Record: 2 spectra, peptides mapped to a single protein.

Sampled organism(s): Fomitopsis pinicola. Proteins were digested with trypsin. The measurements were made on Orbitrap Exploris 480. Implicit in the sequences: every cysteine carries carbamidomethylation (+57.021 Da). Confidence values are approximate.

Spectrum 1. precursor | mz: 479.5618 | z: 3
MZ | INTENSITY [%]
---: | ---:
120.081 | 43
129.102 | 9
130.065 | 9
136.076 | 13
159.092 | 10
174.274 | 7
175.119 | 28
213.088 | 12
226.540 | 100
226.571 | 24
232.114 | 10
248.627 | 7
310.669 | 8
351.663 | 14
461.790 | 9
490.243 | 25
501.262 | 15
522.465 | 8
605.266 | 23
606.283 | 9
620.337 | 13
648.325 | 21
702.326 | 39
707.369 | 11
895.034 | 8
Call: GRTWFSPDWER
Confidence in the match: 99%
Other contenders: nothing close
Peak annotations:
m/z 120.081: imm. F
m/z 159.092: imm. W
m/z 175.119: y1
m/z 213.088: internal PD
m/z 351.663: y5++
m/z 490.243: y3
m/z 501.262: b4
m/z 605.266: y4
m/z 648.325: b5
m/z 702.326: y5

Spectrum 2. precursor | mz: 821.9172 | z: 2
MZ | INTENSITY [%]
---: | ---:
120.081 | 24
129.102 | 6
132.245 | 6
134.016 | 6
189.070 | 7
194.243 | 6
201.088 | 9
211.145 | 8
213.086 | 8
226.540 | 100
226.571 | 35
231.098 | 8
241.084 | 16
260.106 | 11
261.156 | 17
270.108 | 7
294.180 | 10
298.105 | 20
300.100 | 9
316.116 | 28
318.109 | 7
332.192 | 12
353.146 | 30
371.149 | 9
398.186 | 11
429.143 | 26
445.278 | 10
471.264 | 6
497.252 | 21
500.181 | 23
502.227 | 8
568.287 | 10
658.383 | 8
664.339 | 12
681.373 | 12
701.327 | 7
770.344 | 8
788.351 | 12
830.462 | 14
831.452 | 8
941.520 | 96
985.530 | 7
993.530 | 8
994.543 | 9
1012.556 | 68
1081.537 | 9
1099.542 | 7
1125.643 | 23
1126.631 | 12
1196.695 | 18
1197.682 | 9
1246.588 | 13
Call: EEGMALAPWNVLAGGK
Confidence in the match: 99%
Other contenders: nothing close
Peak annotations:
m/z 129.102: y1-H2O
m/z 189.070: internal GM
m/z 231.098: a2
m/z 241.084: b2-H2O
m/z 260.106: internal GMA
m/z 261.156: y3
m/z 298.105: b3-H2O
m/z 316.116: b3
m/z 332.192: y4
m/z 398.186: internal PWN
m/z 429.143: b4-H2O
m/z 445.278: y5
m/z 471.264: y9++
m/z 497.252: internal PWNV
m/z 500.181: b5-H2O
m/z 658.383: y7
m/z 681.373: internal PWNVLA
m/z 941.520: y9
m/z 1012.556: y10
m/z 1125.643: y11

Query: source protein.
NADP-dependent oxidoreductase domain-containing protein (FOMPIDRAFT_1023018, S8EAD7, Fomitopsis schrenkii).

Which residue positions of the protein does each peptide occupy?
EEGMALAPWNVLAGGK (227-242), GRTWFSPDWER (259-269).

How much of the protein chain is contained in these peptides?
Of 383 residues, they cover 27 (7%).